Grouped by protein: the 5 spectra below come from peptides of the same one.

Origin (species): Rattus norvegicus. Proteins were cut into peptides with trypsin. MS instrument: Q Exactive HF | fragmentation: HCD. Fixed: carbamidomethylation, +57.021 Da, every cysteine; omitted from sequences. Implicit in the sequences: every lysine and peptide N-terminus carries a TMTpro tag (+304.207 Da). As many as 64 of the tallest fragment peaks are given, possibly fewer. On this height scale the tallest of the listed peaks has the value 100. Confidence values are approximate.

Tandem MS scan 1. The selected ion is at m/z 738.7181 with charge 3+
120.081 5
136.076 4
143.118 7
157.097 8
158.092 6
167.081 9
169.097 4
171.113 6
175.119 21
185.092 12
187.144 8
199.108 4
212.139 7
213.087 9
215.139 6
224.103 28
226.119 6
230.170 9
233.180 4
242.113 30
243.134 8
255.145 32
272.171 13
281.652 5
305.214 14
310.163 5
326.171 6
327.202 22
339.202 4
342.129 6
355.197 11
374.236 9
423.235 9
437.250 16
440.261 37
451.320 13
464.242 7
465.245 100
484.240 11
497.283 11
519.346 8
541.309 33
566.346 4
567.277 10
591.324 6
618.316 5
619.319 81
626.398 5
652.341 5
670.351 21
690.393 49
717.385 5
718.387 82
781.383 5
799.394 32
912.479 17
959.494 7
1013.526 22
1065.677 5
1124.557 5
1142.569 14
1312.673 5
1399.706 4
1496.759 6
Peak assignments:
175.119: y(1)
272.171: y(2)
440.261: y(4)
541.309: y(5)
670.351: y(6)
799.394: y(7)
912.479: y(8)
1013.526: y(9)
1142.569: y(10)
1312.673: y(12)
1399.706: y(13)
1496.759: y(14)
465.245: b(1)
619.319: b(3)
718.387: b(4)
959.494: b(7)
158.092: y(1)-NH3
255.145: y(2)-NH3
423.235: y(4)-NH3
652.341: y(6)-H2O
781.383: y(7)-H2O
1124.557: y(10)-H2O
437.250: a(1)
591.324: a(3)
690.393: a(4)
143.118: GL-CO internal
157.097: GV internal
167.081: PS-H2O internal
169.097: PA internal
171.113: GL internal
185.092: PS internal
187.144: TL-CO internal
199.108: TP internal
215.139: TL internal
224.103: PSG-H2O internal
242.113: PSG internal
243.134: LE internal
355.197: PSGL internal
484.240: PSGLE internal
305.214: tag ion
Possible peptides:
1. CPGVPSGLETLEETPAPR 99%

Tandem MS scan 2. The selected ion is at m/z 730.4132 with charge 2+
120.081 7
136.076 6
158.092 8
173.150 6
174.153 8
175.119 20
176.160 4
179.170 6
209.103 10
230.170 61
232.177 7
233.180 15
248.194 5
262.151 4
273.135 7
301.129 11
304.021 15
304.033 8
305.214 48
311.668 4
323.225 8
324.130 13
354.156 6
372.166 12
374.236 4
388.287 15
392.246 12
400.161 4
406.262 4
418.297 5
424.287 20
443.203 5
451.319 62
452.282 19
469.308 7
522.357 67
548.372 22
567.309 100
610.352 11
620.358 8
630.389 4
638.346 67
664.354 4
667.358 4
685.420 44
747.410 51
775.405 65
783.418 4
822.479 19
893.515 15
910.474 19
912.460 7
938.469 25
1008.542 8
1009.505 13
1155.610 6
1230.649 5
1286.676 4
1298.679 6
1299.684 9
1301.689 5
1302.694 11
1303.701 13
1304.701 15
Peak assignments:
451.319: y(1)
522.357: y(2)
685.420: y(3)
822.479: y(4)
893.515: y(5)
1008.542: y(6)
452.282: b(1)
567.309: b(2)
638.346: b(3)
775.405: b(4)
938.469: b(5)
1009.505: b(6)
424.287: a(1)
610.352: a(3)
747.410: a(4)
910.474: a(5)
209.103: AH internal
273.135: HY-CO internal
301.129: HY internal
324.130: DAH internal
372.166: AHY internal
443.203: AHYA internal
120.081: imm F
136.076: imm Y
305.214: tag ion
Possible peptides:
1. FDAHYAK 99%

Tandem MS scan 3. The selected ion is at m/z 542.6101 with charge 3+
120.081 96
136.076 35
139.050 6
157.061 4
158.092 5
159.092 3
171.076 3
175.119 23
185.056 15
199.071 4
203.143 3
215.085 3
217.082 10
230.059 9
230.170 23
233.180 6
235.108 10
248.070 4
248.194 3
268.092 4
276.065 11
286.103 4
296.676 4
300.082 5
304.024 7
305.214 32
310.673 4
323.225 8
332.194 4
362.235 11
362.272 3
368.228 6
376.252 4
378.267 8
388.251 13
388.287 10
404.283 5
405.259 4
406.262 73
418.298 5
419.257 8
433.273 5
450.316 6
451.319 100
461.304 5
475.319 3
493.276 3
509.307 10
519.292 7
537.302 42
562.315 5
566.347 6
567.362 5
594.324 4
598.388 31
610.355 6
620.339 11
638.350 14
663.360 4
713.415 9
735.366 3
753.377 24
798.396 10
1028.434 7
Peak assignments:
451.319: y(1)
598.388: y(2)
713.415: y(3)
406.262: b(1)
537.302: b(2)
638.350: b(3)
753.377: b(4)
1028.434: b(6)
519.292: b(2)-H2O
620.339: b(3)-H2O
735.366: b(4)-H2O
378.267: a(1)
509.307: a(2)
610.355: a(3)
199.071: TD-H2O internal
217.082: TD internal
248.070: DC-CO internal
276.065: DC internal
120.081: imm F
305.214: tag ion
Possible peptides:
1. TMTDCDFK 99%

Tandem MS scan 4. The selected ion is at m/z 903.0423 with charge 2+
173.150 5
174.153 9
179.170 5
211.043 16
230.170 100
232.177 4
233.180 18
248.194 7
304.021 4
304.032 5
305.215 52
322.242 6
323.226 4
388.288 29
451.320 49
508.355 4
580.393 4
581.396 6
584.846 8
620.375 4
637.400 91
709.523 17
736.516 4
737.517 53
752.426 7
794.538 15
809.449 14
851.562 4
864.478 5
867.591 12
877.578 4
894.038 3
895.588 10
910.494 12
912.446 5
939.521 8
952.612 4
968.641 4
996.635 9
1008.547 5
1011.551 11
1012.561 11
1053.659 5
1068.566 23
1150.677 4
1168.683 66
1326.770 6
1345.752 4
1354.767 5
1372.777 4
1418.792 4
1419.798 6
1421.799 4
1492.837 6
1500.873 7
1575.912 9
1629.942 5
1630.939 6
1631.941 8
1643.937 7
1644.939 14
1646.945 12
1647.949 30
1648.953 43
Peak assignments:
451.320: y(1)
637.400: y(2)
752.426: y(3)
809.449: y(4)
910.494: y(5)
1011.551: y(6)
1068.566: y(7)
737.517: b(1)
794.538: b(2)
895.588: b(3)
996.635: b(4)
1053.659: b(5)
1168.683: b(6)
584.846: b(6)^2
1354.767: b(7)
620.375: y(2)-NH3
877.578: b(3)-H2O
1150.677: b(6)-H2O
709.523: a(1)
867.591: a(3)
968.641: a(4)
1326.770: a(7)
894.038: precursor-H2O^2
305.215: tag ion
1012.561: y(6)+i
Possible peptides:
1. KGTTGDWK 99%

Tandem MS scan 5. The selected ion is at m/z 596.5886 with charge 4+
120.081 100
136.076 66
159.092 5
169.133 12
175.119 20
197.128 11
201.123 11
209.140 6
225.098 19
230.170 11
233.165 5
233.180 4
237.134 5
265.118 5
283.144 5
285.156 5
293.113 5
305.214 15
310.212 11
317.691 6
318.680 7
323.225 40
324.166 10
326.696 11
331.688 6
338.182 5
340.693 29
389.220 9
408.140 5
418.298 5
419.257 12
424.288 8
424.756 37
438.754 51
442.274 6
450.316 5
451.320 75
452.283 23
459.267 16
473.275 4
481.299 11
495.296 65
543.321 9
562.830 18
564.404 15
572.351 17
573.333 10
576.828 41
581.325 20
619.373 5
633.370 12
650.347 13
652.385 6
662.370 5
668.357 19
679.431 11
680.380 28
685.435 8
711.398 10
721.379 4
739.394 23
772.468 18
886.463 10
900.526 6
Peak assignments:
451.320: y(1)
564.404: y(2)
679.431: y(3)
442.274: b(1)
543.321: b(2)
680.380: b(3)
340.693: b(3)^2
389.220: b(4)^2
438.754: b(5)^2
495.296: b(6)^2
576.828: b(7)^2
633.370: b(8)^2
662.370: b(3)-H2O
331.688: b(3)-H2O^2
652.385: a(3)
169.133: PV-CO internal
197.128: PV internal
265.118: YE-CO internal
293.113: YE internal
310.212: PVL internal
408.140: YED internal
473.275: PVLY internal
120.081: imm F
136.076: imm Y
305.214: tag ion
Possible peptides:
1. HTHPVLYLFYEDIK 99%

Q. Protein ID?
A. Sulfotransferase 1A1 (Sult1a1, P17988).

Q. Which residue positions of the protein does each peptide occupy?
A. CPGVPSGLETLEETPAPR (82-99), HTHPVLYLFYEDIK (180-193), KGTTGDWK (254-261), FDAHYAK (272-278), TMTDCDFK (279-286).

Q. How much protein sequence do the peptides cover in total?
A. covered=55; length=291 residues; coverage=19%